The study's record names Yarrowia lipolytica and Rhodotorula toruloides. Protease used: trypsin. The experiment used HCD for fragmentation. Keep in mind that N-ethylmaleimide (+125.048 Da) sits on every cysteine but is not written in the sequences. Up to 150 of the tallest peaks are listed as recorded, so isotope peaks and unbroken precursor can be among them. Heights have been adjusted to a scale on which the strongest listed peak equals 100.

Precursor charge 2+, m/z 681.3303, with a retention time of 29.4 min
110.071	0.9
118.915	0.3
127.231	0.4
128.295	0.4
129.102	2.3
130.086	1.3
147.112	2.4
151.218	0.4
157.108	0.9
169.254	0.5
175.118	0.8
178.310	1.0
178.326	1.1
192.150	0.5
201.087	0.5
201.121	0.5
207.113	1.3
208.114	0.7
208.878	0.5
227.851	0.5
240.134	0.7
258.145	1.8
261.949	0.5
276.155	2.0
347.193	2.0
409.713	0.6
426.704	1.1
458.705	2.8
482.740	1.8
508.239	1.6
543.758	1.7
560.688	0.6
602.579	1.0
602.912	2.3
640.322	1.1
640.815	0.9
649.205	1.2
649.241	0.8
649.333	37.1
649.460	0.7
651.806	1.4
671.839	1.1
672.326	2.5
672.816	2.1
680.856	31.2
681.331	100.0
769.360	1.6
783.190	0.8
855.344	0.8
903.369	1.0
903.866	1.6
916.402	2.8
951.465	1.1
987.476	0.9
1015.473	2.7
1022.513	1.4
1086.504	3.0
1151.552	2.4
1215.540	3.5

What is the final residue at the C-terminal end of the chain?
K, lysine.

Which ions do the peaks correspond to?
[(147.112, "y1 +K"), (276.155, "y2 +E"), (347.193, "y3 +A"), (769.360, "b6"), (916.402, "b7 +M(ox)"), (458.705, "b7^2"), (1015.473, "b8 +V"), (508.239, "b8^2"), (1086.504, "b9 +A"), (543.758, "b9^2"), (1215.540, "b10 +E"), (129.102, "y1-H2O"), (130.086, "y1-NH3"), (258.145, "y2-H2O"), (1022.513, "b9-CH4SO"), (1151.552, "b10-CH4SO"), (987.476, "a8"), (649.333, "parent-CH4SO^2"), (672.326, "parent-H2O^2"), (672.816, "parent-NH3^2"), (681.331, "parent^2")]

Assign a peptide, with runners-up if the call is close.
1) RPTSCVM(ox)VAEK, probability 0.99

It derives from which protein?
BY PROTMAP: gi|342320207|gb|EGU12149.1| putative Microtubule-associated protein [Rhodotorula glutinis ATCC 204091] (FGENESH: predicted gene_11.157, A0A0K3CMW8, Rhodotorula toruloides), residues 132 to 142; the same sequence is also encoded elsewhere (other genes: 3).

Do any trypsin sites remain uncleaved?
None were missed.